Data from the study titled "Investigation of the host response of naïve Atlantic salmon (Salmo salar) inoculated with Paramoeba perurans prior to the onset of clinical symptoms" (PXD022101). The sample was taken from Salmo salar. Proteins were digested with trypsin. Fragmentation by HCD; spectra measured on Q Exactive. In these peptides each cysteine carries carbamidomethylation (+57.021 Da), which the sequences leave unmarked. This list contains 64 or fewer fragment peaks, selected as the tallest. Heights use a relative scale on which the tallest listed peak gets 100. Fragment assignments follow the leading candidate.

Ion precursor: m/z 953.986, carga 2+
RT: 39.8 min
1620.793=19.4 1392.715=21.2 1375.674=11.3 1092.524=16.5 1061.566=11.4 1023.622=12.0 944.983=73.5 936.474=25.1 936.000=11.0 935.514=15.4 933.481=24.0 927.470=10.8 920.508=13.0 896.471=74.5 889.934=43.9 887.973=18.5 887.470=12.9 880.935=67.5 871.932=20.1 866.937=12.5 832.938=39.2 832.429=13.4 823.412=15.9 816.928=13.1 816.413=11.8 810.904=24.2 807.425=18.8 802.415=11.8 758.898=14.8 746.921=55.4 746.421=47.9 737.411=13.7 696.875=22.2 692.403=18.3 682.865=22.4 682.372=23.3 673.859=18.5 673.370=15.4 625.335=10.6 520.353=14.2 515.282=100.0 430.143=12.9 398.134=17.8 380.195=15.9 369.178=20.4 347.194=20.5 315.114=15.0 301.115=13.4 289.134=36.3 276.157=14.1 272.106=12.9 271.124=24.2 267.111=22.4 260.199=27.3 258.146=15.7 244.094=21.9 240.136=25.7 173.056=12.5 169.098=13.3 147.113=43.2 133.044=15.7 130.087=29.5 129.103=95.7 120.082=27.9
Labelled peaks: no ion series assigned
First choice: none found
Precursor neutral mass: 1905.957 Da